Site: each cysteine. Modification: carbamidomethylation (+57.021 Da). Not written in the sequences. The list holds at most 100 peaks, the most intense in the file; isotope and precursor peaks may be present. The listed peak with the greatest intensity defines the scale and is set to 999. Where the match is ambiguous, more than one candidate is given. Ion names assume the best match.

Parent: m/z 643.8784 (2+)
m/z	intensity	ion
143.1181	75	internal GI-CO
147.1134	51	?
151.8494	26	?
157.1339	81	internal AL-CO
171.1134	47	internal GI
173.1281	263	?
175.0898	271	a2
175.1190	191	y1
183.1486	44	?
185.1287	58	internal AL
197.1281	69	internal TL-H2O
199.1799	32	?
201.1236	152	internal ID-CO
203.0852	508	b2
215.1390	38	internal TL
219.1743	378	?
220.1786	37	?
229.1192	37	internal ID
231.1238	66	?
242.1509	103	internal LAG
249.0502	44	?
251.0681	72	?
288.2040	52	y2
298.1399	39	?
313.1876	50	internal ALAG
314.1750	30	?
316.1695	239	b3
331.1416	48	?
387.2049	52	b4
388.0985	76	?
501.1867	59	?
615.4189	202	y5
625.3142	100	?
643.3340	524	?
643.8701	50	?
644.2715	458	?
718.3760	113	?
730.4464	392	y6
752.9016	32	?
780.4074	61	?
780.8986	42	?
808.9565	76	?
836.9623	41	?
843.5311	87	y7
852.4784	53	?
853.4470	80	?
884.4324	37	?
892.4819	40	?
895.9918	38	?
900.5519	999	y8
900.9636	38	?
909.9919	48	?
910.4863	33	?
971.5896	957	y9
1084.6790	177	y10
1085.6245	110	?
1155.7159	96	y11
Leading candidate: MALAGIDTLLIR
Certainty: 99%
Monoisotopic mass: 1285.7428 Da
Bond coverage: 9 of 11
Source protein: Basement membrane-specific heparan sulfate proteoglycan core protein (HSPG2, P98160)
Protein's organism: Homo sapiens
Precursor neutral mass: 1285.742 Da

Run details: Sample species: Homo sapiens. Conditions of this sample: material: laser-microdissected glomeruli (FFPE kidney biopsy); clinical group: C3 glomerulonephritis. The proteins underwent trypsin digestion.